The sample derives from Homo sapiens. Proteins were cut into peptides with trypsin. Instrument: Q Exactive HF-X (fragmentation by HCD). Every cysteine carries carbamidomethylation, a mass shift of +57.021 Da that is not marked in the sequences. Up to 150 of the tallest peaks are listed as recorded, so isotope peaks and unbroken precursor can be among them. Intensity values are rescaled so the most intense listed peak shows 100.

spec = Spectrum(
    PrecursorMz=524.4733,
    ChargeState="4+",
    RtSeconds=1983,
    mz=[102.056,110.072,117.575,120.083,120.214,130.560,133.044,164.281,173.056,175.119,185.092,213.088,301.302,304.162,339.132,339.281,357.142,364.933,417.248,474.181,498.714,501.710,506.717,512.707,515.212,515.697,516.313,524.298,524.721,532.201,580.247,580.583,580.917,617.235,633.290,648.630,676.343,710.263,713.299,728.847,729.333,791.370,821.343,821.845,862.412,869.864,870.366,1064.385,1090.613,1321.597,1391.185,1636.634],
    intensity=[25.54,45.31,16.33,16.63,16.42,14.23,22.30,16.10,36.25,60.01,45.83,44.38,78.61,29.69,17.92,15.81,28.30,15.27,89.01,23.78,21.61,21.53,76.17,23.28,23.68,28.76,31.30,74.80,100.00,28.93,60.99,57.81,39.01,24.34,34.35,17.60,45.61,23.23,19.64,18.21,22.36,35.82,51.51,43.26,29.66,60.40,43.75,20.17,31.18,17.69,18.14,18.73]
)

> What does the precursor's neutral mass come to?
2093.864 Da, which is the difference m/z − 1.00728 multiplied by 4.

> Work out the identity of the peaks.
175.119 y1, 304.162 y2, 417.248 y3, 516.313 y4, 676.343 y5, 791.370 y6, 862.412 y7, 633.290 y10^2, 713.299 y11^2, 821.343 y13^2, 869.864 y14^2, 580.247 y14^3, 213.088 b2, 357.142 b4, 617.235 b11^2, 710.263 b13^2, 339.132 b4-H2O, 185.092 a2, 173.056 internal DG, 102.056 imm. E, 110.072 imm. H, 133.044 imm. C(cam), 580.583 y14^3 M+1, 580.917 y14^3 M+2, 821.845 y13^2 M+1, 870.366 y14^2 M+1

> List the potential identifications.
PDGSPSECHEHADCVLER
Match probability: 0.99

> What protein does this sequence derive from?
Cartilage oligomeric matrix protein (COMP, P49747), residues 230 to 247.